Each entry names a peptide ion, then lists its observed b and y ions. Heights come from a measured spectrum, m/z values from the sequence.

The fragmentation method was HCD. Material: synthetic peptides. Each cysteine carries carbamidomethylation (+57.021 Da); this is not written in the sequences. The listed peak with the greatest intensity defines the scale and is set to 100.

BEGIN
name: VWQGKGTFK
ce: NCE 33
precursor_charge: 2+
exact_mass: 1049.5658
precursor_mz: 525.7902
147.1128 / 99 (y(1))
286.1550 / 47 (b(2))
294.1812 / 47 (y(2))
383.2163 / 7 (y(7)²⁺)
395.2289 / 5 (y(3))
414.2136 / 4 (b(3))
452.2504 / 34 (y(4))
476.2560 / 64 (y(8)²⁺)
580.3453 / 13 (y(5))
637.3668 / 100 (y(6))
757.3992 / 31 (b(7))
765.4254 / 90 (y(7))
904.4676 / 20 (b(8))
951.5047 / 29 (y(8))
END

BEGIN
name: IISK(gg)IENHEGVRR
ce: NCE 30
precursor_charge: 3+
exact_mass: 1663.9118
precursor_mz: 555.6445
175.1190 / 3 (y(1))
227.1754 / 5 (b(2))
434.2308 / 3 (y(7)²⁺)
487.3099 / 2 (y(4))
498.7521 / 4 (y(8)²⁺)
555.2941 / 26 (y(9)²⁺)
676.3631 / 6 (y(10)²⁺)
719.8791 / 100 (y(11)²⁺)
776.4211 / 23 (y(12)²⁺)
END

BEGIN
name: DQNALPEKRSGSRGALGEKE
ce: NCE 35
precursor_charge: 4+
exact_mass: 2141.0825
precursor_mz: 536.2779
148.0604 / 47 (y(1))
244.0928 / 86 (b(2))
276.1554 / 22 (y(2))
358.1357 / 18 (b(3))
416.2215 / 2 (y(12)³⁺)
429.1729 / 13 (b(4))
458.9198 / 18 (y(13)³⁺)
462.2195 / 2 (y(4))
501.9340 / 2 (y(14)³⁺)
502.2620 / 4 (y(10)²⁺)
523.2693 / 7 (b(15)³⁺)
534.2849 / 100 (y(15)³⁺)
545.7780 / 2 (y(11)²⁺)
571.9796 / 38 (y(16)³⁺)
575.3035 / 6 (y(5))
595.6586 / 28 (y(17)³⁺)
622.9854 / 3 (b(18)³⁺)
633.6729 / 36 (y(18)³⁺)
642.3206 / 1 (b(12)²⁺)
665.6837 / 3 (b(19)³⁺)
687.8760 / 7 (y(13)²⁺)
703.3621 / 1 (y(7))
752.3973 / 1 (y(14)²⁺)
800.9237 / 49 (y(15)²⁺)
857.4658 / 8 (y(16)²⁺)
859.4632 / 1 (y(8))
892.9843 / 3 (y(17)²⁺)
END

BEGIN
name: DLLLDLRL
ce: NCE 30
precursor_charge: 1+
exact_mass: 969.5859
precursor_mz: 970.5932
229.1183 / 13 (b(2))
288.2030 / 16 (y(2))
342.2024 / 28 (b(3))
401.2871 / 100 (y(3))
455.2864 / 7 (b(4))
516.3140 / 4 (y(4))
570.3134 / 8 (b(5))
839.4985 / 10 (b(7))
855.5662 / 41 (y(7))
END

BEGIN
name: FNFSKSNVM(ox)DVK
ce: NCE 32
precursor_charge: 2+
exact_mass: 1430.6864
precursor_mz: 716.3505
147.1128 / 33 (y(1))
246.1812 / 53 (y(2))
262.1186 / 100 (b(2))
361.2082 / 10 (y(3))
409.1870 / 16 (b(3))
468.7446 / 5 (y(8)²⁺)
496.2191 / 6 (b(4))
508.2436 / 9 (y(4))
512.2606 / 7 (y(9)²⁺)
585.7948 / 24 (y(10)²⁺)
593.7635 / 2 (b(10)²⁺)
607.3120 / 6 (y(5))
642.8163 / 14 (y(11)²⁺)
711.3461 / 7 (b(6))
721.3549 / 11 (y(6))
808.3869 / 45 (y(7))
825.3890 / 3 (b(7))
924.4574 / 7 (b(8))
936.4819 / 17 (y(8))
1023.5139 / 30 (y(9))
1071.4928 / 2 (b(9))
1170.5823 / 15 (y(10))
1186.5198 / 14 (b(10))
1285.5881 / 4 (b(11))
END

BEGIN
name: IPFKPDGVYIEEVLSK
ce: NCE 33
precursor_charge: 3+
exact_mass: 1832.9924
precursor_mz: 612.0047
147.1128 / 15 (y(1))
211.1441 / 16 (b(2))
234.1448 / 57 (y(2))
347.2289 / 44 (y(3))
349.6972 / 1 (b(6)²⁺)
358.2125 / 10 (b(3))
378.2080 / 1 (b(7)²⁺)
409.2369 / 11 (y(7)²⁺)
427.7422 / 6 (b(8)²⁺)
446.2973 / 26 (y(4))
486.3075 / 6 (b(4))
490.7686 / 8 (y(8)²⁺)
509.2738 / 10 (b(9)²⁺)
575.3399 / 36 (y(5))
630.3372 / 2 (b(11)²⁺)
674.8534 / 8 (y(12)²⁺)
694.8585 / 2 (b(12)²⁺)
698.3872 / 3 (b(6))
704.3825 / 100 (y(6))
738.9009 / 16 (y(13)²⁺)
755.4086 / 9 (b(7))
812.4351 / 6 (y(14)²⁺)
817.4666 / 48 (y(7))
854.4771 / 31 (b(8))
860.9614 / 23 (y(15)²⁺)
980.5299 / 29 (y(8))
1017.5404 / 18 (b(9))
1130.6245 / 2 (b(10))
1136.6198 / 5 (y(10))
1251.6467 / 2 (y(11))
1348.6995 / 30 (y(12))
END

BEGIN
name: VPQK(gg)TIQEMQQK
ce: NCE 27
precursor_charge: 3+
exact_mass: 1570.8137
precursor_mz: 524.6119
147.1128 / 26 (y(1))
197.1284 / 14 (b(2))
267.6389 / 2 (y(4)²⁺)
275.1714 / 10 (y(2))
325.1870 / 3 (b(3))
334.6899 / 6 (b(5)²⁺)
391.2320 / 11 (b(6)²⁺)
396.1895 / 16 (y(6)²⁺)
403.2299 / 13 (y(3))
452.7315 / 5 (y(7)²⁺)
455.2613 / 8 (b(7)²⁺)
519.7825 / 4 (b(8)²⁺)
534.2704 / 56 (y(4))
567.3250 / 7 (b(4))
624.3243 / 10 (y(9)²⁺)
649.3321 / 7 (b(10)²⁺)
668.3726 / 23 (b(5))
688.3536 / 16 (y(10)²⁺)
736.8799 / 100 (y(11)²⁺)
781.4567 / 14 (b(6))
791.3716 / 87 (y(6))
904.4557 / 9 (y(7))
909.5153 / 3 (b(7))
1005.5034 / 7 (y(8))
END

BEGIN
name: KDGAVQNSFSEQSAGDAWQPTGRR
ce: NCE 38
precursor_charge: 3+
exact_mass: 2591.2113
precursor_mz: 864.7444
175.1190 / 100 (y(1))
244.1292 / 38 (b(2))
293.6746 / 18 (y(5)²⁺)
301.1506 / 9 (b(3))
331.2201 / 7 (y(2))
357.1825 / 15 (b(7)²⁺)
372.1878 / 14 (b(4))
450.7436 / 6 (y(7)²⁺)
471.2562 / 10 (b(5))
486.2621 / 89 (y(8)²⁺)
586.3420 / 33 (y(5))
651.3209 / 15 (y(12)²⁺)
715.3502 / 26 (y(13)²⁺)
779.8715 / 8 (y(14)²⁺)
823.3875 / 27 (y(15)²⁺)
896.9217 / 19 (y(16)²⁺)
940.4377 / 29 (y(17)²⁺)
971.5170 / 41 (y(8))
997.4592 / 37 (y(18)²⁺)
1061.4885 / 17 (y(19)²⁺)
1111.0227 / 11 (y(20)²⁺)
1175.0520 / 19 (y(22)²⁺)
1232.5654 / 17 (y(23)²⁺)
END

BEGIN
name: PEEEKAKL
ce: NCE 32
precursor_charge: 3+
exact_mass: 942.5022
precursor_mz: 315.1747
132.1019 / 49 (y(1))
227.1026 / 100 (b(2))
260.1969 / 48 (y(2))
331.2340 / 36 (y(3))
342.6636 / 8 (b(6)²⁺)
356.1452 / 57 (b(3))
406.7111 / 4 (b(7)²⁺)
459.3289 / 15 (y(4))
485.1878 / 15 (b(4))
588.3715 / 7 (y(5))
613.2828 / 3 (b(5))
END